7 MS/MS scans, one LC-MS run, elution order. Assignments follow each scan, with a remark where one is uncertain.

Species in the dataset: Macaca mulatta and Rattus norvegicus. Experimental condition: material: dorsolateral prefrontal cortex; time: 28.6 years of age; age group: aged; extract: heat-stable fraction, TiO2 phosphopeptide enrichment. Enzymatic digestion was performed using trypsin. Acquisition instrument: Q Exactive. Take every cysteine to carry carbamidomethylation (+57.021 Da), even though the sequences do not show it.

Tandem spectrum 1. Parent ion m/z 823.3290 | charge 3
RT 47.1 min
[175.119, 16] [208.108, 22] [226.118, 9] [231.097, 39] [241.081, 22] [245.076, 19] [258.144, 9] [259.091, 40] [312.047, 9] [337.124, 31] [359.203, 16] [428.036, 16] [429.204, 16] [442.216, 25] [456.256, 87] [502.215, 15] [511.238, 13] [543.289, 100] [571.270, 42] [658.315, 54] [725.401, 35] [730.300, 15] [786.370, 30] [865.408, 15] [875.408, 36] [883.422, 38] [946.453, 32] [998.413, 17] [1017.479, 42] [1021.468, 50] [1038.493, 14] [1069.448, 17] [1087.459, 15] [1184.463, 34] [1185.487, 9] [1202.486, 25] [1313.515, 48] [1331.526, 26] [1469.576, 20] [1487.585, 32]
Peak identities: 175.119 -> y1 | 359.203 -> y3 | 456.256 -> y4 | 543.289 -> y5 | 658.315 -> y6 | 786.370 -> y7 | 883.422 -> y8 | 442.216 -> y8(2+) | 998.413 -> y17(2+) | 259.091 -> b2 | 1087.459 -> b9 | 1202.486 -> b10 | 1331.526 -> b11 | 865.408 -> y8-18 | 241.081 -> b2-18 | 1069.448 -> b9-18 | 1184.463 -> b10-18 | 1313.515 -> b11-18 | 1487.585 -> b13-98 | 231.097 -> a2 | 226.118 -> internal-PQ | 245.076 -> internal-DE
Best hit: EEVDEDRDVDESS(ph)PQDSPPSR, 85%; or EEVDEDRDVDES(ph)SPQDSPPSR, 15%
The fragments leave the site open.
Calculated monoisotopic mass: 2466.9660 Da; Precursor mass error: -0.3 ppm

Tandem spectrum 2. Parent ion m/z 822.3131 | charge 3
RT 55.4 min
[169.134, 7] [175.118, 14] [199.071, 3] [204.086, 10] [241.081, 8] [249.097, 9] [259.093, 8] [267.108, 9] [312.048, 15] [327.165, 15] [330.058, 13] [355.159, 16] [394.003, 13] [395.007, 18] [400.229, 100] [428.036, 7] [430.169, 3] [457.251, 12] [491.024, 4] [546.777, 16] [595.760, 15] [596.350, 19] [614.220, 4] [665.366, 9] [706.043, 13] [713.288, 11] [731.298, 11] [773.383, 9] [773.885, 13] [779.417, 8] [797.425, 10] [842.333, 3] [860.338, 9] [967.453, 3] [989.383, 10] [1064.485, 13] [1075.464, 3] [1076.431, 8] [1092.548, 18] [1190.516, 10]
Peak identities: 175.118 -> y1 | 400.229 -> y3 | 596.350 -> y5 | 267.108 -> b2 | 430.169 -> b3 | 731.298 -> b6 | 860.338 -> b7 | 989.383 -> b8 | 665.366 -> y6-98 | 779.417 -> y7-98 | 1075.464 -> y9-98 | 249.097 -> b2-18 | 614.220 -> b5-18 | 713.288 -> b6-18 | 842.333 -> b7-18 | 241.081 -> internal-EE-18 | 259.093 -> internal-EE
Best hit: EHYDSVEESSES(ph)ENS(ph)PVPQR, 65%; or EHYDSVEESS(ph)ESENS(ph)PVPQR, 20%; or EHYDSVEES(ph)SESENS(ph)PVPQR, 10%
The fragments leave the site open.

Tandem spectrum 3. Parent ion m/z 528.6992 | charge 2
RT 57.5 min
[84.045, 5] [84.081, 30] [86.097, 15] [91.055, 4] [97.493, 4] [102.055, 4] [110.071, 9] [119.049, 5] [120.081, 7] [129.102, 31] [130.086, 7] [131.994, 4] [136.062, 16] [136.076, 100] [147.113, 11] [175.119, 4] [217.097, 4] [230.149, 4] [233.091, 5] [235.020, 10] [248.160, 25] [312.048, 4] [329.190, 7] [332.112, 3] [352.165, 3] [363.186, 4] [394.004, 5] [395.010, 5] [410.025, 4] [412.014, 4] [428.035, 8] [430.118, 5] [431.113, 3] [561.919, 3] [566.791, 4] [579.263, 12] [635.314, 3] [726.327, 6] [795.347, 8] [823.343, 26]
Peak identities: 147.113 -> y1 | 248.160 -> y2 | 363.186 -> y3 | 579.263 -> y5 | 726.327 -> y6 | 129.102 -> y1-18 | 130.086 -> y1-17 | 230.149 -> y2-18 | 795.347 -> y7-98 | 233.091 -> b2-98 | 84.045 -> immonium E-18 | 84.081 -> immonium K-17 | 102.055 -> immonium E | 120.081 -> immonium F | 136.076 -> immonium Y
Best hit: YS(ph)FSEDTK, 99%
Calculated monoisotopic mass: 1055.3849 Da; Precursor mass error: -1.0 ppm

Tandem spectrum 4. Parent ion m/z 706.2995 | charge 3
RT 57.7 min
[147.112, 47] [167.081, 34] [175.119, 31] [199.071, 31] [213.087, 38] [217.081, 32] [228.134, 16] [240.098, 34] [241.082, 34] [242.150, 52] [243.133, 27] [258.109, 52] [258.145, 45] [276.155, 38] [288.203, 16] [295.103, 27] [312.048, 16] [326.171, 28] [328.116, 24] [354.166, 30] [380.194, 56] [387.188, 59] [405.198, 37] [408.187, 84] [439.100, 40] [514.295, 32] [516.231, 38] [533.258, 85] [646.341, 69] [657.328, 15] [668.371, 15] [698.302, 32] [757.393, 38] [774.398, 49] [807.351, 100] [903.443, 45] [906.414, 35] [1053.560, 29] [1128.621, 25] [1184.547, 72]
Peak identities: 147.112 -> y1 | 276.155 -> y2 | 405.198 -> y3 | 533.258 -> y4 | 646.341 -> y5 | 774.398 -> y6 | 903.443 -> y7 | 258.109 -> b2 | 258.145 -> y2-18 | 387.188 -> y3-18 | 516.231 -> y4-17 | 240.098 -> b2-18 | 241.082 -> b2-17 | 354.166 -> b3-17 | 698.302 -> b6-98 | 199.071 -> internal-SE-18 | 217.081 -> internal-SE | 242.150 -> internal-QI | 243.133 -> internal-EI
Best hit: QEIES(ph)ETTSEEQIQEEK, 40%; or QEIESETTS(ph)EEQIQEEK, 25%; or QEIESETT(ph)SEEQIQEEK, 20%; or QEIESET(ph)TSEEQIQEEK, 10%
The fragments leave the site open.

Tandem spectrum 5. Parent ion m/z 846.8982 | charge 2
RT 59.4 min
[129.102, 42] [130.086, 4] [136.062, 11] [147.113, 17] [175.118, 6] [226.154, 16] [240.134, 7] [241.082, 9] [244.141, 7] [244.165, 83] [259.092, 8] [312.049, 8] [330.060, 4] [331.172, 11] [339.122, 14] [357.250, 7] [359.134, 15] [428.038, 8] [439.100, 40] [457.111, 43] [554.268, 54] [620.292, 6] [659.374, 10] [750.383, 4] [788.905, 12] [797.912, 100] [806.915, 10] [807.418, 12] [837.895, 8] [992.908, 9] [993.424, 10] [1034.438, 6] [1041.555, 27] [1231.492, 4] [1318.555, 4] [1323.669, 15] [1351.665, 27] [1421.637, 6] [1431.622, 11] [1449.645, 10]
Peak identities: 147.113 -> y1 | 244.165 -> y2 | 357.250 -> y3 | 659.374 -> y7 | 1041.555 -> y11 | 244.141 -> b2 | 331.172 -> b3 | 1034.438 -> b10 | 1449.645 -> b15 | 129.102 -> y1-18 | 130.086 -> y1-17 | 226.154 -> y2-18 | 554.268 -> b6-98 | 750.383 -> b8-98 | 807.418 -> b9-98 | 1231.492 -> b13-18 | 1318.555 -> b14-18 | 1351.665 -> b15-98 | 1431.622 -> b15-18 | 1421.637 -> a15 | 797.912 -> precursor-98(2+) | 837.895 -> precursor-18(2+)
Best hit: SRSPGS(ph)PVGEGTGSLPK, 65%; or S(ph)RSPGSPVGEGTGSLPK, 30%
The fragments leave the site open.

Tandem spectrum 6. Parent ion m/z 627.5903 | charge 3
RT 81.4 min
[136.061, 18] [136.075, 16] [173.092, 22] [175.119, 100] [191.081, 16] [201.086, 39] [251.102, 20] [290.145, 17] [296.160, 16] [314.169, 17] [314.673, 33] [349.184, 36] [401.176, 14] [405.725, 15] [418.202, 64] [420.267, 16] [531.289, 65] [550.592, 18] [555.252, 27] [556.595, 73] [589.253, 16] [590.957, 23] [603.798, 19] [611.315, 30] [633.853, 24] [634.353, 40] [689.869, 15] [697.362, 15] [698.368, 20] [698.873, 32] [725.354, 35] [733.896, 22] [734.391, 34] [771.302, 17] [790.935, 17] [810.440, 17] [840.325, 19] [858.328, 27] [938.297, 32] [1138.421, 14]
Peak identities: 175.119 -> y1 | 290.145 -> y2 | 418.202 -> y3 | 531.289 -> y4 | 314.673 -> y5(2+) | 401.176 -> y3-17 | 611.315 -> y5-17 | 697.362 -> y6-98 | 349.184 -> y6-98(2+) | 810.440 -> y7-98 | 405.725 -> y7-98(2+) | 603.798 -> y11-98(2+)
Best hit: QPS(ph)PSHDGSLS(ph)PLQDR, 85%; or QPSPS(ph)HDGSLS(ph)PLQDR, 10%
The fragments leave the site open.
Calculated monoisotopic mass: 1879.7503 Da; Precursor mass error: -0.6 ppm

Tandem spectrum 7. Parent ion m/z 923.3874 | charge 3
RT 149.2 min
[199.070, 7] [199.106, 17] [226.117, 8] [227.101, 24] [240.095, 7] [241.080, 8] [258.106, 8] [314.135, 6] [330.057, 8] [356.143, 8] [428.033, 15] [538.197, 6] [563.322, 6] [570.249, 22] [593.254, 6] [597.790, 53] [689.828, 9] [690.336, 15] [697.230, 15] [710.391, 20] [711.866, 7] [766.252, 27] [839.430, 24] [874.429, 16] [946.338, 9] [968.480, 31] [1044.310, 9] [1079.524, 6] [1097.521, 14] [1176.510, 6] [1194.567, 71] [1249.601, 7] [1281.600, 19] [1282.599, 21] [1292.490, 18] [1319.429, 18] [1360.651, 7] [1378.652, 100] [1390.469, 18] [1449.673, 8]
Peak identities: 563.322 -> y4 | 710.391 -> y5 | 839.430 -> y6 | 968.480 -> y7 | 1097.521 -> y8 | 1194.567 -> y9 | 597.790 -> y9(2+) | 1281.600 -> y10 | 1378.652 -> y11 | 689.828 -> y11(2+) | 1449.673 -> y12 | 697.230 -> b6 | 1319.429 -> b11 | 1390.469 -> b12 | 1079.524 -> y8-18 | 1360.651 -> y11-18 | 766.252 -> b7-98 | 1044.310 -> b9-18 | 1292.490 -> b12-98 | 199.106 -> internal-PT | 227.101 -> internal-PE | 240.095 -> internal-EQ-18 | 258.106 -> internal-EQ | 356.143 -> internal-PEE | 1282.599 -> y10 M+1
Best hit: (pyro)-QPS(ph)PSHS(ph)PTEQAPSPEEEFQFLR, 60%; or (pyro)-QPSPS(ph)HS(ph)PTEQAPSPEEEFQFLR, 25%; or none of these, 15%
The fragments leave the site open.